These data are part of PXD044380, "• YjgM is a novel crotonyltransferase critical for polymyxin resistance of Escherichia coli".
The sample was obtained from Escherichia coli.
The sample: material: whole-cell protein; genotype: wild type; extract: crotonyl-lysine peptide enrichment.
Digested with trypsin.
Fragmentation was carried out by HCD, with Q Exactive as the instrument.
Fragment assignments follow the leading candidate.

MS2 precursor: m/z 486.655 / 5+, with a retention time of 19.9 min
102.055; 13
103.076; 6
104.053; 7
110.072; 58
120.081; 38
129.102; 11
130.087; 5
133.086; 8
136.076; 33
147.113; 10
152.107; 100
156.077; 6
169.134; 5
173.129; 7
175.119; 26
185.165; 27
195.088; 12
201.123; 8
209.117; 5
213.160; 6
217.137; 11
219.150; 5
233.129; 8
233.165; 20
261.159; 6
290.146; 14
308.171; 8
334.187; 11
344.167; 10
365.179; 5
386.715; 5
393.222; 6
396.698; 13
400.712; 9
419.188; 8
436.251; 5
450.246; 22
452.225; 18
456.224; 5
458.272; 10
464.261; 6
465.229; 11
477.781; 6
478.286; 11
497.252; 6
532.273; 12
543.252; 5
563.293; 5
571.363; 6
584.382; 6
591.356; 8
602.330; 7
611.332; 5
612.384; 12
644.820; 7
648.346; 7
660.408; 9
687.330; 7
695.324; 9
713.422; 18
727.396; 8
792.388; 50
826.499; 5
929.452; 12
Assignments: {"y1 +R": 175.12, "y2 +D": 290.15, "y3 +E": 419.19, "y4 +L": 532.27, "y6 +PY": 792.39, "y6++": 396.70, "y7 +H": 929.45, "y7++": 465.23, "y8++ +K(cr)": 563.29, "y9++ +Y": 644.82, "b2 +VI": 213.16, "b6": 591.36, "b8++ +HG": 393.22, "b9++ +N": 450.25, "y7-H2O++": 456.22, "a2": 185.17, "internal GH": 195.09, "internal IGH": 308.17, "internal K(cr)H": 334.19, "internal YK(cr)H": 497.25, "immonium E": 102.06, "immonium H": 110.07, "immonium Y": 136.08}
Sequence: VIGHLAHGNLEYK(cr)HPYLEDR
Match confidence: 0.99
Modifications: crotonylation on K13
Formula: C111H165N31O31
Calculated mass: 2428.2288 Da
Matched intensity: 45%
Backbone bonds with an ion: 12 of 19
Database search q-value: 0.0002
Source protein: ATP synthase gamma chain (atpG, P0ABA8)
Protein positions: 52-71
Organism: Escherichia coli
Neutral mass: 2428.239 Da
Residues whose order the peaks leave open: V1-I2, G3-A6, H7-G8, L10-E11, P15-Y16